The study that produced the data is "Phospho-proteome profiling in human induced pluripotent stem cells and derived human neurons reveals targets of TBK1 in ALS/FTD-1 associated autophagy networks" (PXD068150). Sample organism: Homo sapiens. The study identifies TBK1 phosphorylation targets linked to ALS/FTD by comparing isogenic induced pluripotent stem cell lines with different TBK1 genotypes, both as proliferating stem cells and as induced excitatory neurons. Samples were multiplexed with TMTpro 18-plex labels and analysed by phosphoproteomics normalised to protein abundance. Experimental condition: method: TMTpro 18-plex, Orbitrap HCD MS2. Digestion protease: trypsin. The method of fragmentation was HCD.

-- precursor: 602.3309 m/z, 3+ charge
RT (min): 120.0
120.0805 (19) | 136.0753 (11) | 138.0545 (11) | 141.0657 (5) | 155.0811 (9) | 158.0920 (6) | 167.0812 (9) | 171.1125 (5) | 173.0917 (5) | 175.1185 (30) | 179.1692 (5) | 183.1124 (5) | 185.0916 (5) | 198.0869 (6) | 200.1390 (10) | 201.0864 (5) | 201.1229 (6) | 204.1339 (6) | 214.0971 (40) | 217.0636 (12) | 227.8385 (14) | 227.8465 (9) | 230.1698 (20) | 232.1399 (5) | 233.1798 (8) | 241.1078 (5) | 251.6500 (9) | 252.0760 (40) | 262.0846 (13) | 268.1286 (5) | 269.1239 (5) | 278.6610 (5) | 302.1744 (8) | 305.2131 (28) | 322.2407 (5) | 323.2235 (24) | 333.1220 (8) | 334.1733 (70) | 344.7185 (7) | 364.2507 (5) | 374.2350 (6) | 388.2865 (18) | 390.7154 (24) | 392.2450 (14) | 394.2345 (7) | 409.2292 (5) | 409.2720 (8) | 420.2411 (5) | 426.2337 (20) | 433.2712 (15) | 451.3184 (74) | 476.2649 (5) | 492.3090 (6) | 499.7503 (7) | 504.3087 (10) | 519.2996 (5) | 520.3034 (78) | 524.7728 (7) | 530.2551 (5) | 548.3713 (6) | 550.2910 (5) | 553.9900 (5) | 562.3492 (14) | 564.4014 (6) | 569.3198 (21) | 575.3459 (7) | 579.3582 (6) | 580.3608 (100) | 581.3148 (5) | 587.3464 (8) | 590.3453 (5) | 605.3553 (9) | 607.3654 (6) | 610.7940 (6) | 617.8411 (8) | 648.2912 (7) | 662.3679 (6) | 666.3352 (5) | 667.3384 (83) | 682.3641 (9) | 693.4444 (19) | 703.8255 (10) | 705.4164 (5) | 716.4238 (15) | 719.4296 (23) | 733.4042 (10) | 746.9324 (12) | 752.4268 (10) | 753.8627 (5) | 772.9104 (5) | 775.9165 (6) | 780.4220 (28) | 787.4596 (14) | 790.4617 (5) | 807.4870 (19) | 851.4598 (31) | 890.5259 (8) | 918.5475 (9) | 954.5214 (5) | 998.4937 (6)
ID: [TMTpro]-SQM[Oxidation]LAM[Oxidation]NIEK[TMTpro]
Assignment confidence: near certain, 99%
Runners-up: nothing close
Chemical formula: C64[13C]14H135N15[15N]4O24S2
Intensity explained: 41%
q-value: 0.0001
From protein: Eukaryotic translation initiation factor 3 subunit E (EIF3E, P60228)
Neutral mass: 1803.971 Da
Annotated peaks:
tag ion 305.21
AM[Oxidation]N internal 333.12
a1 364.25
b1 392.25
y1 451.32
a2 492.31
b2 520.30
y2-H2O 562.35
y2 580.36
b3 667.34
y3 693.44
b4-CH4SO 716.42
a4 752.43
b4 780.42
b5-CH4SO 787.46
y4-NH3 790.46
y4 807.49
b5 851.46
y5-CH4SO 890.53
y5 954.52
b6 998.49